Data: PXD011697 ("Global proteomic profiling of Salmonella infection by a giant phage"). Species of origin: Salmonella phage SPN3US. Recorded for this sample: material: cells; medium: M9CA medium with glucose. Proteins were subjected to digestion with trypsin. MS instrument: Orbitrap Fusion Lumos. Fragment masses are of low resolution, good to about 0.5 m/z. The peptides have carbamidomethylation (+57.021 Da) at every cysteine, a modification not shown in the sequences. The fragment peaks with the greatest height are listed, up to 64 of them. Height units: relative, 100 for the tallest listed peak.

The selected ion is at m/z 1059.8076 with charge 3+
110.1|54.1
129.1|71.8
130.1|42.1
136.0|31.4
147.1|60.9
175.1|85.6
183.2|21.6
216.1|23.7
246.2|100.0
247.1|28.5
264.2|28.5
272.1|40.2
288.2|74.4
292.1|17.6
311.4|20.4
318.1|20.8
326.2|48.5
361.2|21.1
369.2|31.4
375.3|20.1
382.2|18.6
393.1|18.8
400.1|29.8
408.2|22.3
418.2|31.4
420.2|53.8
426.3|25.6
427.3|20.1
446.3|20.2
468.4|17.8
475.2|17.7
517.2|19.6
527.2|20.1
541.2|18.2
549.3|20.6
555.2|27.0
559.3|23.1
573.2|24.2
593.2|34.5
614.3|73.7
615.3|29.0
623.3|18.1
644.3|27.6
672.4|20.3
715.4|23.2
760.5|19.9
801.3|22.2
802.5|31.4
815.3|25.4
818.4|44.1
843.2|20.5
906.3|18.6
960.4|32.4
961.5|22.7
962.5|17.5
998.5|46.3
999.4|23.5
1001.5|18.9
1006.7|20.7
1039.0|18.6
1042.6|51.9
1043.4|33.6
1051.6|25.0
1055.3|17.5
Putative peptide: CMQMAM(ox)HGVDTPIDYLNSHGTSTPVGDVK 60% / CMQM(ox)AMHGVDTPIDYLNSHGTSTPVGDVK 40%
Neutral mass: 3176.401 Da
Annotated peaks for the first candidate: 147.1 y_1, 246.2 y_2, 361.2 y_3, 418.2 y_4, 517.2 y_5, 614.3 y_6, 715.4 y_7, 802.5 y_8, 960.4 y_10, 549.3 y_11^2, 1001.5 y_19^2, 1006.7 y_28^3, 292.1 b_2, 420.2 b_3, 906.3 b_7, 129.1 y_1-H2O, 264.2 a_2, 110.1 immonium H, 136.0 immonium Y, 615.3 y_6+i, 961.5 y_10+i